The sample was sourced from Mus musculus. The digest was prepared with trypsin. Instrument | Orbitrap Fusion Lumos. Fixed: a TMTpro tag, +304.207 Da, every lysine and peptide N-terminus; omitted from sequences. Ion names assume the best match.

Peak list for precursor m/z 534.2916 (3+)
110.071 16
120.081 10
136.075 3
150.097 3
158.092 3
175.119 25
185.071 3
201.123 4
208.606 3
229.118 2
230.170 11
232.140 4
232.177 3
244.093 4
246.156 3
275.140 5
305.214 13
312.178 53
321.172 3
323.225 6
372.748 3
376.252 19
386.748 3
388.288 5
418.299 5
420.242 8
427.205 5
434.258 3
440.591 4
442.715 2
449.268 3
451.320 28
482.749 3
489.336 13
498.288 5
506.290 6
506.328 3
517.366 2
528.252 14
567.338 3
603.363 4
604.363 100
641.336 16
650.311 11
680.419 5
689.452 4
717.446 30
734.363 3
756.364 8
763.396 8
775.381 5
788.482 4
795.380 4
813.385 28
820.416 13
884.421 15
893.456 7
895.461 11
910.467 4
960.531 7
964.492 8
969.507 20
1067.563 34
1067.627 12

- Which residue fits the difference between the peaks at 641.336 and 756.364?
  The separation is 115.028, consistent with aspartate (D) at residue mass 115.027.

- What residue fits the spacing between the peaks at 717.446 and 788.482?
  The gap equals 71.036 and corresponds to alanine (A), which has a residue mass of 71.037.

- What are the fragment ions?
  imm H 110.07 | y1-NH3 158.09 | y1 175.12 | int(LD-CO) 201.12 | int(LD) 229.12 | int(AGD) 244.09 | intact tag 305.21 | y2 312.18 | y5^2 321.17 | b1 376.25 | y3 427.21 | y8^2 442.72 | b2 489.34 | y4 528.25 | b3 604.36 | y5 641.34 | a4 689.45 | b4 717.45 | y6 756.36 | b5 788.48 | y7-H2O 795.38 | y7 813.39 | y8 884.42 | b7 960.53

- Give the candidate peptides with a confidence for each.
  ALDLAGDLTN(deam)HR
Estimated confidence: near certain

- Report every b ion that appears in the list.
  b1, b2, b3, b4, b5 and b7.